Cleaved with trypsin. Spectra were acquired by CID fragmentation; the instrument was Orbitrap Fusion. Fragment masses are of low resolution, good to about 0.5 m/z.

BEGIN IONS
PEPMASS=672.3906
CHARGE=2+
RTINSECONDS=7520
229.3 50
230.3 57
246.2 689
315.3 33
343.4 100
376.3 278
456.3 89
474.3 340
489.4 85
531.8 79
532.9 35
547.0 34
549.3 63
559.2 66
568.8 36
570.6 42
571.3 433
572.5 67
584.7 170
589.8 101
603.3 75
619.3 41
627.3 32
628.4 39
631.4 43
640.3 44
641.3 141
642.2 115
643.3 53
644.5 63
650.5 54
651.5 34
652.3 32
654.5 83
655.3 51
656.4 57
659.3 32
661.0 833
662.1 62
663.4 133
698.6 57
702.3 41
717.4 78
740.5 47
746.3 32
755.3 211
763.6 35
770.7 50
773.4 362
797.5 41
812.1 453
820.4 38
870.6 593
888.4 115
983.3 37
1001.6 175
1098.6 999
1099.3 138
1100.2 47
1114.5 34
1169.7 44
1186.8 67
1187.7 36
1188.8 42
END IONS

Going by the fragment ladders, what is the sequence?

The precursor m/z of 672.3906 at charge 2+ translates to a neutral mass of 1342.767 Da.

The y ladder begins at 19.018 (water plus a proton) and is read from the C-terminus:
y2 246.2: +227.2 = possibly A + R, or L/I + N, or Q + V
y4 474.3: +228.1 = possibly D + L/I, or E + V, or M + P, or N + N
y6 702.3: +228.0 = possibly D + L/I, or E + V, or M + P, or N + N
y7 773.4: +71.1 = A
y8 888.4: +115.0 = D
y9 1001.6: +113.2 = L/I
From the final y ion to the whole peptide (MH+): 342.2 = L/I with the terminal +229.16

The b ions, taken from the N-terminus, build up from a proton (1.007):
b1 343.4: +342.4 = L/I with the terminal +229.16
b2 456.3: +112.9 = L/I
b3 571.3: +115.0 = D
b? 870.6: +299.3 = possibly L/I + W
b? 1098.6: +228.0 = possibly D + L/I, or E + V, or M + P, or N + N
b? 1169.7: +71.1 = A
From the last b ion up to MH+ less water: 156.1 = R

Result: (tmt)-LLDA[228.0][228.0]AR, incomplete where a mass is shown. L stands for leucine or isoleucine, which have the same mass.

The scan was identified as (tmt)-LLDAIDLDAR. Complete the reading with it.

Gap 228.0 -> ID (228.111)
Gap 228.0 -> LD (228.111)
Its calculated mass is 1342.766 Da, and the precursor gives 1342.767.

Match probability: 99%
Assigned peaks: 246.2 y2, 474.3 y4, 702.3 y6, 773.4 y7, 888.4 y8, 1001.6 y9, 343.4 b1, 456.3 b2, 571.3 b3, 870.6 b6, 1098.6 b8, 1169.7 b9, 315.3 a1, 755.3 b5 or y7-H2O, 663.4 parent-H2O 2+, 572.5 b3 iso1